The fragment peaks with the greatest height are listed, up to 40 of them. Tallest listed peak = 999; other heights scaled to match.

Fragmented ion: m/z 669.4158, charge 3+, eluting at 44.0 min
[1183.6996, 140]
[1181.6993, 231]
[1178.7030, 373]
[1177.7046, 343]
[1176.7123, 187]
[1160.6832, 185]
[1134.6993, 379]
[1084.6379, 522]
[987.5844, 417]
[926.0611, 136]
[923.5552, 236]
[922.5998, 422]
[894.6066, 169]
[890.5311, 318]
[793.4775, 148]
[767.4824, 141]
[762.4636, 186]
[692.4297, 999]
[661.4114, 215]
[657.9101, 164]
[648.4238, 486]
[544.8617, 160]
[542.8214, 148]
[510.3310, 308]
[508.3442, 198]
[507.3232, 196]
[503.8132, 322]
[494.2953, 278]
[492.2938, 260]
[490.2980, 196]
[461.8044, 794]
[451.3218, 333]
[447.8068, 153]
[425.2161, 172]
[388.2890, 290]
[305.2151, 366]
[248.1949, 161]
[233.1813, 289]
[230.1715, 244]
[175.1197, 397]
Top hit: [+304.2071]-GQK[+304.2071]PPPTPSGK[+304.2071]
Conf.: 0.99
Modifications: a TMTpro tag on the N-terminus, a TMTpro tag on K3 and a TMTpro tag on K11
Theoretical neutral mass: 2005.2142 Da
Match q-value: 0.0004
Source protein: FERM, ARHGEF and pleckstrin domain-containing protein 1 (Farp1, F8VPU2)
Taxon: Mus musculus
Precursor neutral mass: 2005.226 Da
Order taken from the database: G1-Q2, P8-S9
Fragment matches:
cleaved tag: 305.2151
y1+: 451.3218
b3++: 461.8044
b2+: 490.2980
y7++: 494.2953
y2+: 508.3442
b4++: 510.3310
y8++: 542.8214
b7++: 657.9101
y4+: 692.4297
y5+: 793.4775
y6+: 890.5311
a3+: 894.6066
b3+: 922.5998
y7+: 987.5844
y8+: 1084.6379

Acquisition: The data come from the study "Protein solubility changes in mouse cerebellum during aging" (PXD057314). The origin of the sample is Mus musculus. Conditions of this sample: run type: fraction series; material: cerebellum; fraction: 20. The protease here was trypsin. Peptides were fragmented with HCD and the spectra were recorded on Orbitrap Exploris 480.